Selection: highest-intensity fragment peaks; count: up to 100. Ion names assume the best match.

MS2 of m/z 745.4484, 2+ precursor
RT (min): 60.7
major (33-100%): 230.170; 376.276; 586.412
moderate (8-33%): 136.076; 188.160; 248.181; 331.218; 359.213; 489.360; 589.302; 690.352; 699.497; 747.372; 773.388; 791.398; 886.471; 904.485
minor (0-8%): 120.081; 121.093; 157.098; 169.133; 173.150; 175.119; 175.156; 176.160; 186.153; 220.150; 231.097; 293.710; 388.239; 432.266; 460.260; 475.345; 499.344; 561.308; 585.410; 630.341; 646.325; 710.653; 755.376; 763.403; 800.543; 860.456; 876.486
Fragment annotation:
- 230.170: cleaved tag
- 231.097: int. TE
- 331.218: a1
- 359.213: b1
- 376.276: y1
- 432.266: a2
- 460.260: b2
- 489.360: y2
- 561.308: a3
- 586.412: y3
- 589.302: b3
- 690.352: b4
- 699.497: y4
- 763.403: a5
- 773.388: b5-H2O
- 791.398: b5
- 800.543: y5
- 876.486: a6
- 886.471: b6-H2O
- 904.485: b6
Candidate: [+229.1629]-ETETTLPIK[+229.1629] (0.99)
Elemental formula: C61[13C]8H118N12[15N]2O21
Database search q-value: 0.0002
Neutral mass: 1488.882 Da

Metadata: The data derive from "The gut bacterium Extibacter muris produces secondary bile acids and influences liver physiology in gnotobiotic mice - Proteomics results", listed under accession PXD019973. Organism: Mus musculus. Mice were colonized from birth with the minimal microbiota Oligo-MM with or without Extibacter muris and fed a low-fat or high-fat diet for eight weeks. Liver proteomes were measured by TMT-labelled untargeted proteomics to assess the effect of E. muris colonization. Sample details: material: liver. Cleavage enzyme: trypsin. The data come from Q Exactive HF.